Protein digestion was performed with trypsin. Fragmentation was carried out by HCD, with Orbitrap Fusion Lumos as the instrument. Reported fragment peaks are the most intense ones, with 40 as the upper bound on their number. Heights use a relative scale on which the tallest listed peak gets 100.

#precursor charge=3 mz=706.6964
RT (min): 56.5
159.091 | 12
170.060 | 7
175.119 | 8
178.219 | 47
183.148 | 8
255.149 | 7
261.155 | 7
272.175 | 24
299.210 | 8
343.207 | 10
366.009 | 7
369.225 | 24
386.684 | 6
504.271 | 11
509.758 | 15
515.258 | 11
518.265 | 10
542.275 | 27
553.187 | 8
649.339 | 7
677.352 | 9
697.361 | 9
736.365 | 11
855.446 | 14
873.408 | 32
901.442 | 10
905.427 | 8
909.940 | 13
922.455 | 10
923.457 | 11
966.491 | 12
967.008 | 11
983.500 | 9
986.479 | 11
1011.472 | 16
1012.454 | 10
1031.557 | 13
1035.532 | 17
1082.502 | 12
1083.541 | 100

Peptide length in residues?
Peptide length = 17 residues.

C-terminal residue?
Arginine, i.e. R.

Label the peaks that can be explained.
{"y10": 1083.541, "y8": 873.408, "y10^2": 542.275, "y2": 272.175, "b7": 1035.532, "b7-NH3^2": 509.758, "y15^2": 909.940, "y16^2": 966.491, "imm W": 159.091, "b6 M+1": 923.457, "y9": 986.479, "y5": 515.258, "b6": 922.455, "y3": 343.207, "y15-NH3^2": 901.442, "b7^2": 518.265, "y1": 175.119, "b6-NH3": 905.427, "y2-NH3": 255.149, "y7^2": 386.684}

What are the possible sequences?
WLEK(+114.04)NHIPITEQGDAPR
Reliability: firm